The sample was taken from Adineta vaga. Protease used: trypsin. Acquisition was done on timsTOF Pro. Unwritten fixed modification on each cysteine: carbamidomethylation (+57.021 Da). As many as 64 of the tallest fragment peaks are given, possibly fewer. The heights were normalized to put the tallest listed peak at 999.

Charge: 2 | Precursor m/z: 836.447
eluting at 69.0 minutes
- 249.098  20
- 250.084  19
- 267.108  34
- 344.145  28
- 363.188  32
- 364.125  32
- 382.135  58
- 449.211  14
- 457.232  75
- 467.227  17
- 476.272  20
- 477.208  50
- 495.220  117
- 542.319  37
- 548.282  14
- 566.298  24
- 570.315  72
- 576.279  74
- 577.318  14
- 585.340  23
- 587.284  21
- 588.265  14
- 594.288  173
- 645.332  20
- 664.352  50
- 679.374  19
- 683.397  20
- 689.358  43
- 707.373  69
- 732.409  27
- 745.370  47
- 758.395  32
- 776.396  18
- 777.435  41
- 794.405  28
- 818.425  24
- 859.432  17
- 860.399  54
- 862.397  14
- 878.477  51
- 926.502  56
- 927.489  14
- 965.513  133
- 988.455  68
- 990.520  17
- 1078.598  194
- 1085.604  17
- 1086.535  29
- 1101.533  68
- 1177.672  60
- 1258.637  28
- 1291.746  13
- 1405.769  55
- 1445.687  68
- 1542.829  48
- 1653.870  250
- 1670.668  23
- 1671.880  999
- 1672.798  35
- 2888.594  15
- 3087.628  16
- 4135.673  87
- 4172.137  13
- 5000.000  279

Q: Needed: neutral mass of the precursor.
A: (m/z − 1.00728) × 2 = 1670.879 Da.

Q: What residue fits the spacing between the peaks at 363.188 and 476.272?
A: Gap: 113.084 | Match: leucine or isoleucine (L/I) | Residue mass: 113.084

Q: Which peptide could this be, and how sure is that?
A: EHDLVLSTLSTITDK (99%)

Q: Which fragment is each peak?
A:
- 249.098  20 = b2-H2O
- 250.084  19 = ?
- 267.108  34 = b2
- 344.145  28 = ?
- 363.188  32 = y3
- 364.125  32 = b3-H2O
- 382.135  58 = b3
- 449.211  14 = ?
- 457.232  75 = ?
- 467.227  17 = a4
- 476.272  20 = y4
- 477.208  50 = b4-H2O
- 495.220  117 = b4
- 542.319  37 = ?
- 548.282  14 = b10++
- 566.298  24 = ?
- 570.315  72 = ?
- 576.279  74 = b5-H2O
- 577.318  14 = y5
- 585.340  23 = ?
- 587.284  21 = ?
- 588.265  14 = ?
- 594.288  173 = b5
- 645.332  20 = ?
- 664.352  50 = y6
- 679.374  19 = a6
- 683.397  20 = ?
- 689.358  43 = b6-H2O
- 707.373  69 = b6
- 732.409  27 = ?
- 745.370  47 = ?
- 758.395  32 = ?
- 776.396  18 = b7-H2O
- 777.435  41 = y7
- 794.405  28 = b7
- 818.425  24 = ?
- 859.432  17 = ?
- 860.399  54 = ?
- 862.397  14 = ?
- 878.477  51 = y8
- 926.502  56 = ?
- 927.489  14 = ?
- 965.513  133 = y9
- 988.455  68 = ?
- 990.520  17 = b9-H2O
- 1078.598  194 = y10
- 1085.604  17 = ?
- 1086.535  29 = ?
- 1101.533  68 = ?
- 1177.672  60 = y11
- 1258.637  28 = ?
- 1291.746  13 = ?
- 1405.769  55 = y13
- 1445.687  68 = ?
- 1542.829  48 = y14
- 1653.870  250 = ?
- 1670.668  23 = ?
- 1671.880  999 = parent
- 1672.798  35 = ?
- 2888.594  15 = ?
- 3087.628  16 = ?
- 4135.673  87 = ?
- 4172.137  13 = ?
- 5000.000  279 = ?
Likely also present: LIDDIIQDCPVDVR (2+), giving b4 457.232, b5 570.315, b6 683.397, y6 745.370, y8 988.455, y9 1101.533